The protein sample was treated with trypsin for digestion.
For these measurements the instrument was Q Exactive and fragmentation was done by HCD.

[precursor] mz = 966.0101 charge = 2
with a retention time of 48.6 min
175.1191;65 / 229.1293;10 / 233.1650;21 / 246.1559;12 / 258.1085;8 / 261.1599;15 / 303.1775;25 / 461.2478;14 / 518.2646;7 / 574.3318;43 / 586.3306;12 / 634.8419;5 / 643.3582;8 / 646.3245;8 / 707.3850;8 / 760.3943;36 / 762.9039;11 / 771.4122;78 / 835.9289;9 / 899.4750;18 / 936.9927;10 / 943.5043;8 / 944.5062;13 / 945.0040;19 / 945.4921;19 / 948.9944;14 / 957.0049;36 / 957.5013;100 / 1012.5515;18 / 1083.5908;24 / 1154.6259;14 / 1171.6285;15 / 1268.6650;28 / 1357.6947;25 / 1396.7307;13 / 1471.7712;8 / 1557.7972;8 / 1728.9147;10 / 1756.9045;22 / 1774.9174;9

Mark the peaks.
y1 at 175.1191 | y2 at 246.1559 | y4 at 461.2478 | y5 at 574.3318 | y7 at 760.3943 | y11++ at 586.3306 | y12++ at 643.3582 | y13++ at 707.3850 | y14++ at 771.4122 | y15++ at 835.9289 | b2 at 261.1599 | b4 at 518.2646 | b5 at 646.3245 | b10 at 1171.6285 | b12 at 1357.6947 | b14 at 1557.7972 | b16 at 1756.9045 | y2-NH3 at 229.1293 | y8-NH3 at 899.4750 | y9-NH3 at 1012.5515 | y10-NH3 at 1083.5908 | y11-NH3 at 1154.6259 | y12-NH3 at 1268.6650 | y12-NH3++ at 634.8419 | y13-NH3 at 1396.7307 | y14-NH3++ at 762.9039 | a2 at 233.1650 | a16 at 1728.9147 | prec-H2O++ at 957.0049 | prec-NH3++ at 957.5013 | int(EQ) at 258.1085

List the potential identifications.
FLEQQNAALRGELSQAR [99%]

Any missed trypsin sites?
1: after R10.